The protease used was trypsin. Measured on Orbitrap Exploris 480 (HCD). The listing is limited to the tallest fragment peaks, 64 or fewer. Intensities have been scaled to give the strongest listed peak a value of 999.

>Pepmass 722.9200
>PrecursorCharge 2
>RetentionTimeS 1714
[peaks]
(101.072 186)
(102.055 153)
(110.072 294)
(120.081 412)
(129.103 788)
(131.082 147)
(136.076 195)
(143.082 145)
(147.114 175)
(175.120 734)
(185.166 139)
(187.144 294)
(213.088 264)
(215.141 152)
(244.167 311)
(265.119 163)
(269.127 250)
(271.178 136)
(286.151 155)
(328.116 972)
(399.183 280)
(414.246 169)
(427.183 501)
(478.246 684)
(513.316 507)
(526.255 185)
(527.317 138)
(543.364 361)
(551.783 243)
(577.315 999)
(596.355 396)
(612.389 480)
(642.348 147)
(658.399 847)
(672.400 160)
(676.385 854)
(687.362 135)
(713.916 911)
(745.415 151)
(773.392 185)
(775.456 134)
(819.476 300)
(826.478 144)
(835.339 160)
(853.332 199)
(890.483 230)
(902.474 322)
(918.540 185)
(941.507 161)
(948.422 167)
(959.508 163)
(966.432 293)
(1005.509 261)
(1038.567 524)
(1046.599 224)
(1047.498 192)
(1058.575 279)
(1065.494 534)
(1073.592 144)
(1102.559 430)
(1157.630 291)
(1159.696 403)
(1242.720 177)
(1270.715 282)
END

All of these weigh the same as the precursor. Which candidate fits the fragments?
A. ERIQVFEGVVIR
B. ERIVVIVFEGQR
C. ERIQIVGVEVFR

Candidate A.

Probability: 0.99
What each peak is:
ion	m/z
y1	175.120
y5	543.364
y6	672.400
y7	819.476
y8	918.540
y9	1046.599
y10	1159.696
y11 2+	658.399
b2	286.151
b7	902.474
b8	959.508
b9	1058.575
b10	1157.630
b11	1270.715
y2-NH3	271.178
b2-NH3	269.127
a1	102.055
a11	1242.720
parent-H2O 2+	713.916
Imm-Q	101.072
Imm-F	120.081
Looks chimeric with: EYMDKGELVPDDVVVGM[+15.9949]VR [z=3] - y4 478.246, y5 577.315, y6 676.385, y7 775.456, y8 890.483, b8 966.432, y9 1005.509, b9 1065.494, y10 1102.559